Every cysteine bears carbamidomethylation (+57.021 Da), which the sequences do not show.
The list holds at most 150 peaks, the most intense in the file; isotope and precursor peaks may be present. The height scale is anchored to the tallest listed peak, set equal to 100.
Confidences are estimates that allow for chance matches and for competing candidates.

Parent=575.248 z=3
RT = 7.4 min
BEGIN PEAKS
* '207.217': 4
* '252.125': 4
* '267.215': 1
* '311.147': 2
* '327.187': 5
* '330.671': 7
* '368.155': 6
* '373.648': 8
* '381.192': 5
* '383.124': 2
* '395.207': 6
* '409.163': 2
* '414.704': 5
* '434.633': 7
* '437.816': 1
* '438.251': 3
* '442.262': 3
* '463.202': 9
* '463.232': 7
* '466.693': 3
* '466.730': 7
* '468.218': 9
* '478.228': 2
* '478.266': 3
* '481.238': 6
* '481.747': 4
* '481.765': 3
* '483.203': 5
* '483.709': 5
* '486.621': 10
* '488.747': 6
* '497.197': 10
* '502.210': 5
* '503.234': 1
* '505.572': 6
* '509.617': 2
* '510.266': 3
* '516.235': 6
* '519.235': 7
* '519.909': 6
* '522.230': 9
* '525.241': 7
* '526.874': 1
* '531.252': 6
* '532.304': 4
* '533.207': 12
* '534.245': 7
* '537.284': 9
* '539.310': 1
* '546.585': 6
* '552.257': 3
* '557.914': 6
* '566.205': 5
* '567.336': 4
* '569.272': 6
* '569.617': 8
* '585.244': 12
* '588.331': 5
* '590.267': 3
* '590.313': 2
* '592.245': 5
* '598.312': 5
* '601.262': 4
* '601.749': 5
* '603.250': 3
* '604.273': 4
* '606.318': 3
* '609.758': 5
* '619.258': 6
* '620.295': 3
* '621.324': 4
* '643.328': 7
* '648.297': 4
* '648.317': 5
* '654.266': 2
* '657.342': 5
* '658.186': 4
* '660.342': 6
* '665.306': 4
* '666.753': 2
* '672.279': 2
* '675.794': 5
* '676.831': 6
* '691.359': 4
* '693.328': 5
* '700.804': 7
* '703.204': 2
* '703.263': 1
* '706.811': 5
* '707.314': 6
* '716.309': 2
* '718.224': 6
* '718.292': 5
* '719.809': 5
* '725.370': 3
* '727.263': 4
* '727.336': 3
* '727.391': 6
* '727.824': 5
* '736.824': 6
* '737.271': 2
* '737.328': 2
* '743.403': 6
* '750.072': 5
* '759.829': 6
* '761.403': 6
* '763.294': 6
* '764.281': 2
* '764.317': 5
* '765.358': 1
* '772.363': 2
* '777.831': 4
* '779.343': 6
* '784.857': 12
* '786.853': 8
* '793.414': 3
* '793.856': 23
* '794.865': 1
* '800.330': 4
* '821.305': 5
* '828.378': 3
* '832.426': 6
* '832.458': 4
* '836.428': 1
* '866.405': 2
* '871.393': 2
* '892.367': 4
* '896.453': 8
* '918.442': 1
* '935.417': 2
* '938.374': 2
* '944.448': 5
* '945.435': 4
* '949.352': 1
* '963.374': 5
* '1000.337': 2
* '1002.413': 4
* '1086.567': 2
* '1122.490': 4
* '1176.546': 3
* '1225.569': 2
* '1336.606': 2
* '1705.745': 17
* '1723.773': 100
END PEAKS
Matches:
1. HNSYTCEATHKTSTS, probability 0.99
Mods: only the fixed ones | Cleavages seen: 9 of 14 | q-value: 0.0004 | Neutral mass: 1722.722 Da | Stretches of unproven order: S3-Y4, H10-K11, T12-S15
Matched peaks:
- 311.147: a3
- 330.671: y6(2+)
- 381.192: y7(2+)
- 481.238: y9(2+)
- 502.210: b4
- 552.257: y10-H2O(2+)
- 585.244: b5-H2O
- 592.245: b10-H2O(2+)
- 603.250: b5
- 660.342: y6
- 665.306: b11(2+)
- 706.811: b12-H2O(2+)
- 707.314: b12-NH3(2+)
- 727.824: y13-H2O(2+)
- 736.824: y13(2+)
- 737.328: y13(2+) 13C
- 761.403: y7
- 763.294: b6
- 784.857: y14-H2O(2+)
- 793.856: y14(2+)
- 832.426: y8
- 944.448: y9-NH3
- 963.374: b8

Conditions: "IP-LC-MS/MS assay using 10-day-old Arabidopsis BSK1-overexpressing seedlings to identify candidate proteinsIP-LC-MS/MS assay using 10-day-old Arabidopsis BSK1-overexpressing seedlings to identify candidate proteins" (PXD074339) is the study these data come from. Species sampled: Arabidopsis thaliana. Sample details: material: seedlings; time: 10 days; extract: anti-GFP immunoprecipitation. Peptides were generated by digestion with trypsin. Fragment spectra were generated by CID and measured on timsTOF Pro.